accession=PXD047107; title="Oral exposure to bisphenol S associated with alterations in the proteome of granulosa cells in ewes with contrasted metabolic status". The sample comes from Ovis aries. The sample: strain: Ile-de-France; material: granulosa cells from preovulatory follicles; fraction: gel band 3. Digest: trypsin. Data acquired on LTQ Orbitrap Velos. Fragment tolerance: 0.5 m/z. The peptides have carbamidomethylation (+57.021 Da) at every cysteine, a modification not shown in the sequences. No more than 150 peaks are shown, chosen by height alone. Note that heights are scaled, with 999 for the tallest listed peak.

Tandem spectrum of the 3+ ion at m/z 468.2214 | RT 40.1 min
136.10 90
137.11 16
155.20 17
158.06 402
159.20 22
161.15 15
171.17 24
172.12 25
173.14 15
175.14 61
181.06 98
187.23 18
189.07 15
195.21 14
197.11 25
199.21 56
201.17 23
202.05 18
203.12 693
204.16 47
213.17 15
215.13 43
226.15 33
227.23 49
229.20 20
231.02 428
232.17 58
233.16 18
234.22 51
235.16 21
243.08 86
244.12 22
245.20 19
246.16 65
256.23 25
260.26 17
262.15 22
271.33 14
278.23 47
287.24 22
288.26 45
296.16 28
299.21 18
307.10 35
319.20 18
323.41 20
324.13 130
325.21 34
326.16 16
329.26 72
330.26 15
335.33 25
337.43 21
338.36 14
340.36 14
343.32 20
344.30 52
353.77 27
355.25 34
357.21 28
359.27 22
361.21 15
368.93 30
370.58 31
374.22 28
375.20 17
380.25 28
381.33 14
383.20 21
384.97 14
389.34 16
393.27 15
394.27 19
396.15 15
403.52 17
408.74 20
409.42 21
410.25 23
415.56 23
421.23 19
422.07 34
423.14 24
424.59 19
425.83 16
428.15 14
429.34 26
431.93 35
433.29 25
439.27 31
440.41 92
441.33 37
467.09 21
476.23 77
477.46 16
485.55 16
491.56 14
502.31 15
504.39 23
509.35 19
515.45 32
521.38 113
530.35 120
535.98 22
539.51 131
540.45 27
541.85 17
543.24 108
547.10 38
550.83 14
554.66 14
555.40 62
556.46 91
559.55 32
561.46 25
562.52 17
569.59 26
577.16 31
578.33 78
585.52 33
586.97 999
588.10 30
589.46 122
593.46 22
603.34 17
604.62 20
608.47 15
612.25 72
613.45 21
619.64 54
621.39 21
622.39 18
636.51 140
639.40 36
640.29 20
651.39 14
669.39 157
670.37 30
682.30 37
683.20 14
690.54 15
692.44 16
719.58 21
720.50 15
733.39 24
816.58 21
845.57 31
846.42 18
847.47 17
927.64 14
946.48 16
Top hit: MVLENFGGDGHAR
Estimated confidence: confident, 99%
Elemental formula: C59H91N19O19S
Calculated mass: 1401.6459 Da
Precursor mass error: -2.5 ppm
Bonds covered: 10 of 12
Measured neutral mass: 1401.642 Da
Fragment annotation:
| m/z | ion |
|---|---|
| 158.06 | y1-NH3 |
| 175.14 | y1 |
| 203.12 | a2 |
| 231.02 | b2 |
| 246.16 | y2 |
| 344.30 | b3 |
| 383.20 | y3 |
| 440.41 | y4 |
| 441.33 | y4 iso1 |
| 521.38 | y10-H2O²⁺ |
| 530.35 | y10²⁺ |
| 555.40 | y5 |
| 586.97 | y11²⁺ |
| 612.25 | y6 |
| 636.51 | y12²⁺ |
| 669.39 | y7 |
| 670.37 | y7 iso1 |